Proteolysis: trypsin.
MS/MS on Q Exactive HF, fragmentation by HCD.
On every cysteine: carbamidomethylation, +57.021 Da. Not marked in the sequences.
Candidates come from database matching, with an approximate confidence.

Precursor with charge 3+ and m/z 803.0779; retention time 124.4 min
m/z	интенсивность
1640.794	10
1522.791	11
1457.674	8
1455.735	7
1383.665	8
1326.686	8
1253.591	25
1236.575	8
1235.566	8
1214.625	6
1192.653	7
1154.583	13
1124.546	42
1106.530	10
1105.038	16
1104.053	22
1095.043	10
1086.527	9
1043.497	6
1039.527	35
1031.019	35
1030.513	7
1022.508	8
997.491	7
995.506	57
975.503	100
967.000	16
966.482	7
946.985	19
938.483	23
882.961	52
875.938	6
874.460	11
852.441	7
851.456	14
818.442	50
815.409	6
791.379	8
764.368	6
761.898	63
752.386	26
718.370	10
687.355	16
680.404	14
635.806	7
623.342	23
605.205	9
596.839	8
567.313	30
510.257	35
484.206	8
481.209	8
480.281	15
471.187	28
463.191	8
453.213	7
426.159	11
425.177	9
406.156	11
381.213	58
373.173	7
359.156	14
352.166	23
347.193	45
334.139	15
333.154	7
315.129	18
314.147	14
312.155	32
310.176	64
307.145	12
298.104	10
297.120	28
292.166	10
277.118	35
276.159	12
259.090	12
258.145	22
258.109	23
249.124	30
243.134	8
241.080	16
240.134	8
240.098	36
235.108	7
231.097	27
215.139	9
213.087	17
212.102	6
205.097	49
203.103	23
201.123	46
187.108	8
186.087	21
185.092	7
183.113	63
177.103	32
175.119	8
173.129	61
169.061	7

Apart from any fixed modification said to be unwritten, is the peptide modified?
No modification to report.

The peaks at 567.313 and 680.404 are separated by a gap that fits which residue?
With a residue mass of 113.084, leucine or isoleucine (L/I) matches the gap of 113.091.

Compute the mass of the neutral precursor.
The expression (m/z − 1.00728) × 3 evaluates to 2406.212 Da.

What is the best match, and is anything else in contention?
#1 VTEQGQELSNEERNLLSVAYK (99%)

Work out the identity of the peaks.
310.176 y2, 381.213 y3, 480.281 y4, 567.313 y5, 680.404 y6, 1192.653 y10, 596.839 y10^2+, 1522.791 y13, 761.898 y13^2+, 818.442 y14^2+, 882.961 y15^2+, 946.985 y16^2+, 975.503 y17^2+, 1039.527 y18^2+, 1104.053 y19^2+, 1154.583 y20^2+, 201.123 b2, 292.166 y2-H2O, 874.460 y15-NH3^2+, 938.483 y16-NH3^2+, 966.482 y17-H2O^2+, 967.000 y17-NH3^2+, 1030.513 y18-H2O^2+, 1031.019 y18-NH3^2+, 1095.043 y19-H2O^2+, 183.113 b2-H2O, 312.155 b3-H2O, 173.129 a2, 186.087 int. QG, 187.108 int. SV, 203.103 int. TE-CO, 213.087 int. TE-H2O, 215.139 int. EL-CO, 231.097 int. TE, 235.108 int. AY, 240.098 int. EQ-H2O, 240.134 int. SVA-H2O, 243.134 int. EL, 258.109 int. EQ, 258.145 int. SVA, 297.120 int. EQG-H2O, 314.147 int. QGQ, 315.129 int. EQG, 359.156 int. TEQ
Likely also present: FGFEEGSVELYAEK, 2+, precursor 802.88. Ions: 205.097 b2, 347.193 y3, 352.166 b3, 481.209 b4, 510.257 y4, 623.342 y5, 752.386 y6, 851.456 y7, 995.506 y9, 1124.546 y10, 1253.591 y11, 1457.674 y13